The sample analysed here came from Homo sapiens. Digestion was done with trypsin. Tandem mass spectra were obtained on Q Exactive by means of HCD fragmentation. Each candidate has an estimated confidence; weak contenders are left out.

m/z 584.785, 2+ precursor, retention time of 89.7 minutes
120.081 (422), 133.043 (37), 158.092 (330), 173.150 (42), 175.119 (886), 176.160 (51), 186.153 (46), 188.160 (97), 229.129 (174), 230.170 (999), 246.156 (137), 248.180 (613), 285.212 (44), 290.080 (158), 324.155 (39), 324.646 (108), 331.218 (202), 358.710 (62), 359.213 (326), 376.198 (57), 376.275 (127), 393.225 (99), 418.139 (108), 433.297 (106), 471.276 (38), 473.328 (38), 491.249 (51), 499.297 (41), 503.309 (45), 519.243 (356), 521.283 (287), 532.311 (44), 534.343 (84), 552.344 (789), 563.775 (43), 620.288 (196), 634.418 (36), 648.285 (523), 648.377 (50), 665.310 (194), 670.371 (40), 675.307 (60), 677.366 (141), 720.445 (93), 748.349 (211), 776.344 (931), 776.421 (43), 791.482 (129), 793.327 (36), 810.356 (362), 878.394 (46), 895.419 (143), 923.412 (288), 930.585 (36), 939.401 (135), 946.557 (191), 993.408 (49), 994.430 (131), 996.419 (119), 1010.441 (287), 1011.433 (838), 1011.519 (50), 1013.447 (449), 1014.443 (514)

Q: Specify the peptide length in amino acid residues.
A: Residues: 7.

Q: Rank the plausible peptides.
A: [TMT6plex]-EC[Carbamidomethyl]EQFAR (confidence 99%)

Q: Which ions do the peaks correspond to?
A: 175.119 y1+ +R, 246.156 y2+ +A, 393.225 y3+ +F, 521.283 y4+ +Q, 810.356 y6+ +C[Carbamidomethyl]E, 359.213 b1+ +[TMT6plex]-E, 519.243 b2+ +C[Carbamidomethyl], 648.285 b3+ +E, 776.344 b4+ +Q, 923.412 b5+ +F, 158.092 y1-NH3+, 229.129 y2-NH3+, 376.198 y3-NH3+, 793.327 y6-NH3+, 331.218 a1+, 491.249 a2+, 620.288 a3+, 748.349 a4+, 895.419 a5+, 290.080 C[Carbamidomethyl]E internal, 418.139 C[Carbamidomethyl]EQ internal, 120.081 immonium F, 133.043 immonium C(cam), 230.170 cleaved tag

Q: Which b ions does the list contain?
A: b1, b2, b3, b4 and b5.

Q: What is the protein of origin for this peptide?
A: Exocyst complex component 6B (EXOC6B, Q9Y2D4), residues 705 to 711.

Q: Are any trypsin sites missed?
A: No missed sites.

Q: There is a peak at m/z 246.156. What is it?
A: m/z 246.156: y2+, the last 2 residues (AR), charge 1+.